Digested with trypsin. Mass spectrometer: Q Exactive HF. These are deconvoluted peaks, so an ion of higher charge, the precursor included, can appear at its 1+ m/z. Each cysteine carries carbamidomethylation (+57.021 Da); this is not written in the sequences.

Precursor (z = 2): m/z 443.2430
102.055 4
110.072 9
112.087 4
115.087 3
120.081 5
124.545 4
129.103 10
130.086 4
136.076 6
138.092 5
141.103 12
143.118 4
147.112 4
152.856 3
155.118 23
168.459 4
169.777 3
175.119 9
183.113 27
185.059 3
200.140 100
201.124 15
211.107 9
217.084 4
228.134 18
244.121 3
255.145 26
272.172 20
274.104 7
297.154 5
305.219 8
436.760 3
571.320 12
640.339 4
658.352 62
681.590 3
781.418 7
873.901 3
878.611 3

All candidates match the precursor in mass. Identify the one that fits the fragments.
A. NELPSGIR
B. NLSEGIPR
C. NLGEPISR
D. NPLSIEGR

Which one? B, NLSEGIPR. A count of matched b and y ions gives 1 for A, 5 for B, 3 for C and 1 for D.

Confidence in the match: probable
Annotation: 102.055 immonium E | 112.087 immonium R-NH3 | 175.119 y1 | 183.113 int(LS-H2O) | 200.140 a2 | 201.124 int(LS) | 211.107 b2-NH3 | 217.084 int(SE) | 228.134 b2 | 255.145 y2-NH3 | 272.172 y2 | 274.104 int(SEG) | 297.154 b3-H2O | 571.320 y5 | 640.339 y6-H2O | 658.352 y6